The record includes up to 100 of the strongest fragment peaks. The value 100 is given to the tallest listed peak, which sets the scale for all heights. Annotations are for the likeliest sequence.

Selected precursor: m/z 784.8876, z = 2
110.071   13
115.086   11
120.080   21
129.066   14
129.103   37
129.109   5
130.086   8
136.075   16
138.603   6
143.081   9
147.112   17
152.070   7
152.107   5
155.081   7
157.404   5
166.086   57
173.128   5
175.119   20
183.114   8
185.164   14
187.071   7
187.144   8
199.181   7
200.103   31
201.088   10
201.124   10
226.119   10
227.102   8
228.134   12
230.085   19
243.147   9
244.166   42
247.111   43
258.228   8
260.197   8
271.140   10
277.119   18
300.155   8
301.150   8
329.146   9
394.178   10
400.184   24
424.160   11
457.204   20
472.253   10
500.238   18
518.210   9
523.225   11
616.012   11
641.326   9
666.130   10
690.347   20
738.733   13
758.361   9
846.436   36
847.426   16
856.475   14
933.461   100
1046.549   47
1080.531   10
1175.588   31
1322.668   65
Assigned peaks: 175.119 y1; 690.347 y6; 846.436 y8; 933.461 y9; 1046.549 y10; 1175.588 y11; 1322.668 y12; 247.111 b2; 394.178 b3; 523.225 b4; 183.114 b2-64; 300.155 int(EVA); 120.080 imm F
Likeliest peptide: VM[Oxidation]FEISGVSEEVAR
Confidence: confident, 99%
Chemical formula: C67H109N17O24S
Calculated monoisotopic mass: 1567.7552 Da
Mass error: +3.5 ppm
Explained intensity: 39%
Cleavages seen: 7 of 13
From protein: Large ribosomal subunit protein uL16 (rplP, B0MGU4)
Residues: 102-115
Observed mass: 1567.761 Da
Order not shown by the fragments: V1-M2, G7-V8, S9-A13

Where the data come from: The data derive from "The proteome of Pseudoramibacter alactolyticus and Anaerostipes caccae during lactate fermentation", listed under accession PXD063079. Organisms in this study: Anaerostipes caccae and Pseudoramibacter alactolyticus. The digestion used trypsin. Instrument: Q Exactive; fragmentation: HCD.